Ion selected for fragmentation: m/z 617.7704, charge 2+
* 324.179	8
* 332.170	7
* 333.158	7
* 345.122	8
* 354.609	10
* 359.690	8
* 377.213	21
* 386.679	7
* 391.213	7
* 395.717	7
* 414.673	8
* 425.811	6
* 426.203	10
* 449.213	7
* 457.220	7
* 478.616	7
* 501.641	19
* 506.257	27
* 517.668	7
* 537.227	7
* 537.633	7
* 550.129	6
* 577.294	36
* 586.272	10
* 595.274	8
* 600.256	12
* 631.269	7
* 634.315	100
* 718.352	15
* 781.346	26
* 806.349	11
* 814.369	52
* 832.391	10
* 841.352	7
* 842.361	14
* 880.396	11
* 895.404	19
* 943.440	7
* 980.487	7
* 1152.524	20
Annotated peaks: 377.213 = y3 +TTR, 506.257 = y4 +E, 577.294 = y5 +A, 634.315 = y6 +G, 781.346 = y7 +M(+15.99), 537.227 = b5-CH4SO
Peptide: (-17.03)-QEVNM(+15.99)GAETTR
Confidence: high
Mods: cyclisation to pyroglutamate on the N-terminus and oxidation on M5
Chemical formula: C48H79N15O21S
Theoretical neutral mass: 1233.5296 Da
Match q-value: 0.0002
From protein: Complement C3-like (LOC116042833, A0A8C9WYS2)
Precursor neutral mass: 1233.526 Da
Order not shown by the fragments: Q1-N4, T9-R11

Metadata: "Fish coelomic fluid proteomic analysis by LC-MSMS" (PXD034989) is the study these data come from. The sample was digested using trypsin. Data were collected on timsTOF Pro.